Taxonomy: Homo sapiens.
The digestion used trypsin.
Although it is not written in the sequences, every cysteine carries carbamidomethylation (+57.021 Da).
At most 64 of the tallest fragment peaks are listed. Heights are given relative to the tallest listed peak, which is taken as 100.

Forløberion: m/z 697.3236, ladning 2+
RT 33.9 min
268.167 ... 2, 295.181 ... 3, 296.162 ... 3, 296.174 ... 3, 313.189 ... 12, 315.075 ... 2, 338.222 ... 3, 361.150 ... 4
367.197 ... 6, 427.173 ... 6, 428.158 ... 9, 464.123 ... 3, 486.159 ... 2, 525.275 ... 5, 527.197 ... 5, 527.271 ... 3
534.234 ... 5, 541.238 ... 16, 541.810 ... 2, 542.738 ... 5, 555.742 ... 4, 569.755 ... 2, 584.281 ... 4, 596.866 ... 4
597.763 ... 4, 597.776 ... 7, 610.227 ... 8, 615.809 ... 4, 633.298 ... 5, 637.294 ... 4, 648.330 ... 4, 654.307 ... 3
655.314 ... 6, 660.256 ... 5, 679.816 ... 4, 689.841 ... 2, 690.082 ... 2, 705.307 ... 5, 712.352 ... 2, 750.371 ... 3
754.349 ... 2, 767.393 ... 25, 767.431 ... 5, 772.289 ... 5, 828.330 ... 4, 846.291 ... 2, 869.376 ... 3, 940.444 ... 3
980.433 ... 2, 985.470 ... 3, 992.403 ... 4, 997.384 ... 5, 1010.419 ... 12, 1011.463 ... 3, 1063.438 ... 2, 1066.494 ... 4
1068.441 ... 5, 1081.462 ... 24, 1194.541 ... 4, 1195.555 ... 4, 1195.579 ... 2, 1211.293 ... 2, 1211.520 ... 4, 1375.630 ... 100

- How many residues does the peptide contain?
  11 residues long.

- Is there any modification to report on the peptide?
  Yes. What should be reported: phosphorylation on Y5.

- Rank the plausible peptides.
  QALAY(ph)LEQSYK
Probability correct: 0.99

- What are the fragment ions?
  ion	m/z
y(6)	767.393
y(8)	1081.462
y(8)++	541.238
y(7)	1010.419
b(3)	313.189
int(LAY(ph))	428.158
b(5)-NH3	610.227
y(9)++	597.776
b(4)-NH3	367.197
y(10)++	633.298
y(4)	525.275
y(9) isotope	1195.555
y(7)-H2O	992.403
y(9)	1194.541
y(5)-NH3	637.294
precursor-H3PO4++	648.330
b(3)-H2O	295.181
b(7)	869.376
y(6)-NH3	750.371
b(3)-NH3	296.162
y(5)	654.307
y(8)-H2O	1063.438